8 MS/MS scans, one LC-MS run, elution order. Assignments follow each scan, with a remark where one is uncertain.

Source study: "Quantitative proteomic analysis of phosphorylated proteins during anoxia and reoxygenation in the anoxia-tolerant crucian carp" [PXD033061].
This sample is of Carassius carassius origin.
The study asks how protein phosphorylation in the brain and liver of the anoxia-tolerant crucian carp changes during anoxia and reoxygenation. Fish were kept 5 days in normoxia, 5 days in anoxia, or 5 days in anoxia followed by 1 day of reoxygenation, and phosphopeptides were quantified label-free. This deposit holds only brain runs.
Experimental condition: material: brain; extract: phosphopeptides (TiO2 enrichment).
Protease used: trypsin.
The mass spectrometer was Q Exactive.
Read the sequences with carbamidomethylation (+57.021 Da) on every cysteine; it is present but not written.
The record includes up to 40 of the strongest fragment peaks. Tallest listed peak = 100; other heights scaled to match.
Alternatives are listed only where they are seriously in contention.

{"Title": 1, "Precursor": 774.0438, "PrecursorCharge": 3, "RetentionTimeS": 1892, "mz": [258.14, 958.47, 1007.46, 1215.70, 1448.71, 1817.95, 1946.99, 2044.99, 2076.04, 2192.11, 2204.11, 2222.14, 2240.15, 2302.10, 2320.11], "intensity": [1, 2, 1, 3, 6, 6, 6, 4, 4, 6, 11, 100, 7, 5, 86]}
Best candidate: IARPIRPS(ph)PASSVESATDEEK [0.35]; alternatively IARPIRPSPAS(ph)SVESATDEEK [0.10]; alternatively IARPIRPSPASS(ph)VESATDEEK [0.05]; alternatively IARPIRPSPASSVES(ph)ATDEEK [0.05]
Positional isomers that this scan does not fully resolve.
Measured neutral mass: 2319.110 Da
Labelled peaks (first sequence):
  258.14 y2-H2O
  958.47 b18²⁺
  1007.46 y9
  1215.70 b12-H3PO4
  1817.95 b18-H3PO4
  1946.99 b19-H3PO4
  2044.99 b19
  2076.04 b20-H3PO4
  2320.11 p

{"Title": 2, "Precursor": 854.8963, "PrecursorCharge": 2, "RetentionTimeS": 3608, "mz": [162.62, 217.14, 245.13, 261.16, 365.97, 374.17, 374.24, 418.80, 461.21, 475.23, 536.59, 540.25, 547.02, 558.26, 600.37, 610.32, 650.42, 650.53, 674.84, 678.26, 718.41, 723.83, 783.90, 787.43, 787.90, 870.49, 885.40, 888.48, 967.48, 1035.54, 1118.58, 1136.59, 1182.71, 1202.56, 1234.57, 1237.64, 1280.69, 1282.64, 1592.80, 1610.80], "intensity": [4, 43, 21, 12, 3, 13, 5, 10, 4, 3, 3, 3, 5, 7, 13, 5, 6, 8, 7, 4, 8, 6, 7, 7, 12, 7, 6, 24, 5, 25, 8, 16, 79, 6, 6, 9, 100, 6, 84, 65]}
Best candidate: MLETTFTS(ph)SEKLNK [0.90]
PTMs: phosphorylation on S8 | Calculated mass: 1707.7791 Da | Mass error: -0.6 ppm | Explained intensity: 32% | Measured neutral mass: 1707.778 Da | Residues whose order the peaks leave open: M1-L2, T5-T7, S9-K11, N13-K14
Labelled peaks:
  217.14 a2
  245.13 b2
  261.16 y2
  374.17 b3
  374.24 y3
  475.23 b4
  558.26 b5-H2O
  718.41 y6
  723.83 y12-H2O²⁺
  787.43 y7-H3PO4
  885.40 y7
  888.48 y8-H3PO4
  1035.54 y9-H3PO4
  1136.59 y10-H3PO4
  1234.57 y10
  1237.64 y11-H3PO4

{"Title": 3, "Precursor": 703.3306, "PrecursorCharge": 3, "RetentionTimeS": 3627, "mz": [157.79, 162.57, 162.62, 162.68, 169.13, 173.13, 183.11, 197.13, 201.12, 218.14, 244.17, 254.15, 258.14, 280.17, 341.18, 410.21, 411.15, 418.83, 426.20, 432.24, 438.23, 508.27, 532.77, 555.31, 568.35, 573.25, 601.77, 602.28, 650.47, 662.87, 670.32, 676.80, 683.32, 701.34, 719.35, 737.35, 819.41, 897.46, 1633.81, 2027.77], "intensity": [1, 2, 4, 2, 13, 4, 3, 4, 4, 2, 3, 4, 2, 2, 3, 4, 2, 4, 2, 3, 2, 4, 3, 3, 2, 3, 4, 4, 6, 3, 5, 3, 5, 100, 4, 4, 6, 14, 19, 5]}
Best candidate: VTASPVTSGETT(ph)PVPGDGVEK [0.35]; alternatively VTAS(ph)PVTSGETTPVPGDGVEK [0.20]; alternatively VTASPVTS(ph)GETTPVPGDGVEK [0.15]; alternatively VTASPVTSGET(ph)TPVPGDGVEK [0.10]
Positional isomers that this scan does not fully resolve.
Measured neutral mass: 2106.970 Da
Labelled peaks (first sequence):
  169.13 internal PV-CO
  173.13 a2
  183.11 b2-H2O
  197.13 internal PV
  201.12 b2
  244.17 a3
  254.15 b3-H2O
  258.14 y2-H2O
  341.18 b4-H2O
  426.20 internal PGDGV
  432.24 y4
  438.23 b5-H2O
  555.31 b6
  701.34 y7
  897.46 y9

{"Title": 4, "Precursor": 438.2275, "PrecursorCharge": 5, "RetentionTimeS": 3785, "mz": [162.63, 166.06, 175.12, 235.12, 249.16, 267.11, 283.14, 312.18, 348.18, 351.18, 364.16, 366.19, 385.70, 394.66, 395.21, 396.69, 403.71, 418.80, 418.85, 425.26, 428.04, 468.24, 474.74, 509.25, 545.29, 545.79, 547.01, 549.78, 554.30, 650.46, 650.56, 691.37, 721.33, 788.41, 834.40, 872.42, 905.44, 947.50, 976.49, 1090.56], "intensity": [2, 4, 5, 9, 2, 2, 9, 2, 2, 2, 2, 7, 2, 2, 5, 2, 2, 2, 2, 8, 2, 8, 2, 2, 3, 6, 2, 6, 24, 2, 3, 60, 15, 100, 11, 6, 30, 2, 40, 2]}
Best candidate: NKEHPDLAALYFPHELHR [0.99]
PTMs: none | Calculated mass: 2186.1021 Da | Mass error: -0.5 ppm | Explained intensity: 83% | Measured neutral mass: 2186.101 Da | Residues whose order the peaks leave open: N1-H4, P5-D6
Labelled peaks:
  175.12 y1
  235.12 internal HP
  267.11 internal EH
  312.18 y2
  364.16 internal EHP
  385.70 y6-H2O²⁺
  425.26 y3
  468.24 y7²⁺
  509.25 b4
  545.29 b10²⁺
  549.78 y8²⁺
  554.30 y4
  691.37 y5
  721.33 b6
  788.41 y6
  834.40 b7
  905.44 b8
  976.49 b9

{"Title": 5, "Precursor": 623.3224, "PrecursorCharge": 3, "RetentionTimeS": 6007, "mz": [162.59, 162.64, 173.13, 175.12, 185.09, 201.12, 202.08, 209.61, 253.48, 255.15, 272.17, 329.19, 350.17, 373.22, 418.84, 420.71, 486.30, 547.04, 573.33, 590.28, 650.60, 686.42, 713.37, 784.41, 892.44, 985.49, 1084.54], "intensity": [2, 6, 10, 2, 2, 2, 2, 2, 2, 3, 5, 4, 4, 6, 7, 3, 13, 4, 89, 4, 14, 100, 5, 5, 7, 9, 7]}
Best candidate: SISKDS(ph)LASNVISITPR [0.45]; alternatively SIS(ph)KDSLASNVISITPR [0.40]; alternatively SISKDSLAS(ph)NVISITPR [0.10]
Positional isomers that this scan does not fully resolve.
Measured neutral mass: 1866.945 Da
Labelled peaks (first sequence):
  173.13 a2
  175.12 y1
  201.12 b2
  202.08 internal SN
  255.15 y2-NH3
  272.17 y2
  373.22 y3
  486.30 y4
  573.33 y5
  686.42 y6
  713.37 b7-H3PO4
  784.41 b8-H3PO4
  985.49 b10-H3PO4

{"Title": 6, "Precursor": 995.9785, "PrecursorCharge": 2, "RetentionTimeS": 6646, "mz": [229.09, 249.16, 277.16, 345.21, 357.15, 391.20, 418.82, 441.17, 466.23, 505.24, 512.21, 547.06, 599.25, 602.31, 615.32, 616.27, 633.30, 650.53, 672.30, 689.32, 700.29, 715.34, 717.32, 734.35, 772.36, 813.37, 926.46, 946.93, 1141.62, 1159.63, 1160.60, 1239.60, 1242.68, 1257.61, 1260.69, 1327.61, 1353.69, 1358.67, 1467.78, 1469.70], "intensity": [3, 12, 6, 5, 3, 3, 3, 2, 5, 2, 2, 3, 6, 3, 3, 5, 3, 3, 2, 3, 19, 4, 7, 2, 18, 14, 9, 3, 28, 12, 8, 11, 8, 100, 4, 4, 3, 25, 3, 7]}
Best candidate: YLNNQTPSFIITSS(ph)PTK [0.98]
PTMs: phosphorylation on S14 | Calculated mass: 1989.9449 Da | Mass error: -1.2 ppm | Explained intensity: 72% | Measured neutral mass: 1989.942 Da | Residues whose order the peaks leave open: Y1-L2, P7-F9, P15-K17
Labelled peaks:
  229.09 internal NN
  249.16 a2
  277.16 b2
  345.21 y3
  357.15 internal NNQ
  391.20 b3
  505.24 b4
  512.21 y4
  599.25 y5
  602.31 y6-H3PO4
  616.27 b5-NH3
  633.30 b5
  700.29 y6
  717.32 b6-NH3
  734.35 b6
  813.37 y7
  926.46 y8
  1159.63 y11-H3PO4
  1239.60 y11-H2O
  1257.61 y11
  1260.69 y12-H3PO4
  1358.67 y12
  1469.70 y13-NH3

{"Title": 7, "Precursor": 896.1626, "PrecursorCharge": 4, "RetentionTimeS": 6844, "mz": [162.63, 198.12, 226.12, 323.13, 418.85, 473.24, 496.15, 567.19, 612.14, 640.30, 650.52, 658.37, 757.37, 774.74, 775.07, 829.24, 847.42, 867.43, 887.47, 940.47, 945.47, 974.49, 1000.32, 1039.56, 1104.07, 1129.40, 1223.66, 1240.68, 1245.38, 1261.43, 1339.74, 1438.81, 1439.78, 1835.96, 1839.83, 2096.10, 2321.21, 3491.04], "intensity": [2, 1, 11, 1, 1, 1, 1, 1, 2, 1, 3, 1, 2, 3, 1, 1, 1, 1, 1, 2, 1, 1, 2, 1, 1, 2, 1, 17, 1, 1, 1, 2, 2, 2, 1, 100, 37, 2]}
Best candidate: QS(ph)SMDAEGNFNPQPADTSSVVVPEKLDHFINK [0.45]; alternatively QSS(ph)MDAEGNFNPQPADTSSVVVPEKLDHFINK [0.40]
Positional isomers that this scan does not fully resolve.
Measured neutral mass: 3580.621 Da
Labelled peaks (first sequence):
  198.12 internal PQ-CO
  226.12 internal PQ
  612.14 b5-NH3
  658.37 y5
  829.24 b7
  1000.32 b9
  1039.56 y19-H2O²⁺
  1104.07 y20-NH3²⁺
  1240.68 y10
  1261.43 b11
  1339.74 y11
  1438.81 y12
  2096.10 y19
  2321.21 y21

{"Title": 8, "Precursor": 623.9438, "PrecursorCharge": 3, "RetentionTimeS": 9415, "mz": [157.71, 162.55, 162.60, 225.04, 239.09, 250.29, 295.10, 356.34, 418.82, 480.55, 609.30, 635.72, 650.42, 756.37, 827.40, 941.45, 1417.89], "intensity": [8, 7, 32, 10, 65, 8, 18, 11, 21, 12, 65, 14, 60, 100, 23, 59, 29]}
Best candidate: S(ph)QSLTNAFNAFGETFR [0.60]; alternatively SQS(ph)LTNAFNAFGETFR [0.20]; alternatively SQSLT(ph)NAFNAFGETFR [0.10]
Positional isomers that this scan does not fully resolve.
Measured neutral mass: 1868.810 Da
Labelled peaks (first sequence):
  609.30 y5
  756.37 y6
  827.40 y7
  941.45 y8